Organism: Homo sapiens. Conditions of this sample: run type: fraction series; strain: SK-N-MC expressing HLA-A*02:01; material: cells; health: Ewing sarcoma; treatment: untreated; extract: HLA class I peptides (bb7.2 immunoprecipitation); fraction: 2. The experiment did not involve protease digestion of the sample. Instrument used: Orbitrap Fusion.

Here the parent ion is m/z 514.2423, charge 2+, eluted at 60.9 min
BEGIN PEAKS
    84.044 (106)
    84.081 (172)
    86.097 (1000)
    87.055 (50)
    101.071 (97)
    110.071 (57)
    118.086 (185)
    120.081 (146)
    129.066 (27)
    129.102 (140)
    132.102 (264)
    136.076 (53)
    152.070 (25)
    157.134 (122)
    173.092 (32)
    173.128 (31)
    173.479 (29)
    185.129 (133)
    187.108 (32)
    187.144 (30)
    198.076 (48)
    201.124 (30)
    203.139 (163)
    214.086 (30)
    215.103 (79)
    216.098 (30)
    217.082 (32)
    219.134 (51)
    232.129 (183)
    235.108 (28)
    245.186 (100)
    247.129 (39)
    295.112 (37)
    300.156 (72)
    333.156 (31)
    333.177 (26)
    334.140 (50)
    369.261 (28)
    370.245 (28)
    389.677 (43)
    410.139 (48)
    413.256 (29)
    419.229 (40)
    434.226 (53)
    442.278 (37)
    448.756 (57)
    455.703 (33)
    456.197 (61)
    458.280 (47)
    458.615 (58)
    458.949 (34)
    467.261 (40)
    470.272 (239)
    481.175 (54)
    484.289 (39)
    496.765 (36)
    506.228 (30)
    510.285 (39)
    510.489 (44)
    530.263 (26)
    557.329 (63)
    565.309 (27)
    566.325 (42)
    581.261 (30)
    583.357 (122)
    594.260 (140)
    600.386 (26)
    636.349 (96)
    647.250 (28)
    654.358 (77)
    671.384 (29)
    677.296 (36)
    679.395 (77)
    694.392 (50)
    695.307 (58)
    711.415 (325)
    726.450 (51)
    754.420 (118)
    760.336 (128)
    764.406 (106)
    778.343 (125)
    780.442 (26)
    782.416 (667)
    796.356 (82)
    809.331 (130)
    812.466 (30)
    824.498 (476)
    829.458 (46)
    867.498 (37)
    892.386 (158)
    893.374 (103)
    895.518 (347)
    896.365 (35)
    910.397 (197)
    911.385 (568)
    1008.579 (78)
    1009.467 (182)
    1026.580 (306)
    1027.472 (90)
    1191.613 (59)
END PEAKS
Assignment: IADFM(ox)TTNV
Confidence in the match: 99%
Not ruled out: none close
Modifications: oxidation on M5
Calculated monoisotopic mass: 1026.4692 Da
Bonds covered: 7 of 8
Protein's organism: Homo sapiens
What each peak is: imm. L/I (86.097), imm. N (87.055), y1 (118.086), imm. F (120.081), a2 (157.134), b2 (185.129), y2-NH3 (215.103), y2 (232.129), b3 (300.156), y3 (333.177), int. ADF (334.140), int. DFM(ox) (410.139), y4 (434.226), int. ADFM(ox) (481.175), b5-CH4SO (530.263), y5 (581.261), b5 (594.260), b6-H2O (677.296), b6 (695.307), b7-H2O (778.343), b7 (796.356), b8-H2O (892.386), b8-NH3 (893.374), b8 (910.397), p (1027.472)